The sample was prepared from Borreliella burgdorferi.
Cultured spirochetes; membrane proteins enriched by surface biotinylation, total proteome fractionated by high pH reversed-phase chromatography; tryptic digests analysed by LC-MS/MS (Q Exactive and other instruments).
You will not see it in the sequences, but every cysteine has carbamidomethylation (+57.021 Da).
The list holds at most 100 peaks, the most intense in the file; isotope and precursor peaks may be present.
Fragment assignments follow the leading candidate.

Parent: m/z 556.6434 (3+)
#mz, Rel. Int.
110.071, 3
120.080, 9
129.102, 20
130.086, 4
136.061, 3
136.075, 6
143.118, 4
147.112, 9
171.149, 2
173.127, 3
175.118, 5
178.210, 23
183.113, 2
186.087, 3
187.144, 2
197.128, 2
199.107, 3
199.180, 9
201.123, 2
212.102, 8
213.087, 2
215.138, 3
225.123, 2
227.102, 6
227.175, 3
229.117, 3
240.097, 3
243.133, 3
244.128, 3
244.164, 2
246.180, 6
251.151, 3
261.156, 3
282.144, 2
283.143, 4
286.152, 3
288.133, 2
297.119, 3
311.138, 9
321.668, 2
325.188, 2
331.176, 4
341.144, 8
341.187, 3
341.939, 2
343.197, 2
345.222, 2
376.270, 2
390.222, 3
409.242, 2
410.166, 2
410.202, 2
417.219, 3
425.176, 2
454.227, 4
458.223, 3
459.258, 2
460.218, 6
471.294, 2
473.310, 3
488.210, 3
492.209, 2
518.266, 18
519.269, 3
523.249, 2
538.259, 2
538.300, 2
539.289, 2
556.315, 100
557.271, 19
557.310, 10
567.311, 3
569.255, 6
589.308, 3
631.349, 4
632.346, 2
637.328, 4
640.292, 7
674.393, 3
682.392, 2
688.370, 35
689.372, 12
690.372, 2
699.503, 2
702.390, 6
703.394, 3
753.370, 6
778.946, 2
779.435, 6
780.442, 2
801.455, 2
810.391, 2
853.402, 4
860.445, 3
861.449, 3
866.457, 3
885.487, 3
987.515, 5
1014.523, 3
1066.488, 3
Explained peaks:
* 175.12 = y1
* 417.22 = y3
* 518.27 = y4
* 631.35 = y5
* 688.37 = y6
* 801.46 = y7
* 987.52 = y9
* 227.18 = b2
* 567.31 = b5
* 866.46 = b8
* 286.15 = y2-NH3
* 199.18 = a2
* 325.19 = int(LPN)
* 341.14 = int(PNE)
* 454.23 = int(LPNE)
* 569.26 = int(PNEID)
* 640.29 = int(PNEIDA)
* 519.27 = y4 isotope
* 632.35 = y5 isotope
* 689.37 = y6 isotope
* 690.37 = y6 2nd isotope
Call: ILPNEIDAIGITNQR as its M+1 isotope
P(correct): 0.90
PTMs: none; Elemental formula: C72H123N21O24; Theoretical neutral mass: 1665.9050 Da; Share of listed intensity explained: 25%; Order not fixed by the main ion series: P3-E5, D7-A8, N13-Q14